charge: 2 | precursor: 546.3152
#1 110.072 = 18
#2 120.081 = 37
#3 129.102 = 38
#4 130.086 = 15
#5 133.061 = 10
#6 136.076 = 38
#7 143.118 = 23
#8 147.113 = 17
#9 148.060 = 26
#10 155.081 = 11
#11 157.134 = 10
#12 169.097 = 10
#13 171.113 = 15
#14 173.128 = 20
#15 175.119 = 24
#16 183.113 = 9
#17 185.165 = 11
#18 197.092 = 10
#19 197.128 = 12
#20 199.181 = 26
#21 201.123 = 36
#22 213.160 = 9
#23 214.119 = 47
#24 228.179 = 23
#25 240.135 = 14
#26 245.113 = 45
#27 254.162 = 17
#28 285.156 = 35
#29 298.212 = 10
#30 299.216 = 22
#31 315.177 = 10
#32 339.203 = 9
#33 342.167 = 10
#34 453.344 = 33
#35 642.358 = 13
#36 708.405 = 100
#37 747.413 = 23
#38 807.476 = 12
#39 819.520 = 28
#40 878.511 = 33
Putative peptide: VNAVPRPIPE
Certainty: 0.99
Could also be: none
Molecular formula: C49H82N14O14
Theoretical neutral mass: 1090.6135 Da
Precursor mass error: +2.2 ppm
Explained intensity: 34%
Cleavages seen: 5 of 9
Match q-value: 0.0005
Protein: Transmembrane 9 superfamily member 3 (Tm9sf3, Q9ET30)
Protein positions: 428-437
Species: Mus musculus
Stretches of unproven order: V1-N2, P5-I8
What each peak is:
  148.060 y1
  245.113 y2
  708.405 y6
  807.476 y7
  878.511 y8
  214.119 b2
  285.156 b3
  197.092 b2-NH3

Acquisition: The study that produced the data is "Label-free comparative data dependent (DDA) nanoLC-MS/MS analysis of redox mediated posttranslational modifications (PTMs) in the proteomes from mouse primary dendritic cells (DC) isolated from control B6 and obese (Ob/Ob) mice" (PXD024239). The sample was sourced from Mus musculus. Protein cleavage by trypsin. Tandem mass spectra were obtained on Q Exactive HF.